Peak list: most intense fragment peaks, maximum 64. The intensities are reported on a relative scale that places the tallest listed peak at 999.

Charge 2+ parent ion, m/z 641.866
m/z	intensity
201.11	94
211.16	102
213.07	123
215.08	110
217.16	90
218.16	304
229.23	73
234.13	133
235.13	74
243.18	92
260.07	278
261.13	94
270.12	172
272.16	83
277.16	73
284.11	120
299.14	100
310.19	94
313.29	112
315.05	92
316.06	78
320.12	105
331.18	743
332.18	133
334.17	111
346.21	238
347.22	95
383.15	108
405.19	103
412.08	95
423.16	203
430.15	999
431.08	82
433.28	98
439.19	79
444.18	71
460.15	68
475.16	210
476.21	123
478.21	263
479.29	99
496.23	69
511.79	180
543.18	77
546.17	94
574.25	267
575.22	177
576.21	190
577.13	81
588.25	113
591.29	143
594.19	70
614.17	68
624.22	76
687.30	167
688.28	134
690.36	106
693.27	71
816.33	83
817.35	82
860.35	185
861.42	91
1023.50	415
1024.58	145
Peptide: MKYGIVLFPSK
Confidence in the match: 99%
Elemental formula: C62H99N13O14S
Theoretical neutral mass: 1281.7155 Da
Bonds covered: 7 of 10
From protein: Putative phosphoesterase YjcG (yjcG, O31629)
Location: 1-11
Protein's organism: Bacillus subtilis
Assigned peaks:
234.13 → y(2)
260.07 → b(2)
331.18 → y(3)
405.19 → b(3)-H2O
423.16 → b(3)
460.15 → y(4)-H2O
478.21 → y(4)
479.29 → y(4) M+1
574.25 → y(5)-NH3
576.21 → b(5)-NH3 or y(10)^2
591.29 → y(5)
690.36 → y(6)
860.35 → y(8)
861.42 → y(8) M+1
1023.50 → y(9)
1024.58 → y(9) M+1

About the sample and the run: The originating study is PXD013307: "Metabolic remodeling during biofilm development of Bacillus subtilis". The sample under study is from Bacillus subtilis subsp. subtilis NCIB 3610 = ATCC 6051 = DSM 10. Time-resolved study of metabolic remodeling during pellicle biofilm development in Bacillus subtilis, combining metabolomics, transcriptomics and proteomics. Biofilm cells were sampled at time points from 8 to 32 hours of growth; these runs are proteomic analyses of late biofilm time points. Conditions of this sample: strain: NCIB 3610; material: pellicle biofilm cells; time: 28 h. Digestion of the proteins employed trypsin. Which fragmentation method? HCD. MS2 resolution: low (0.5 m/z tolerance).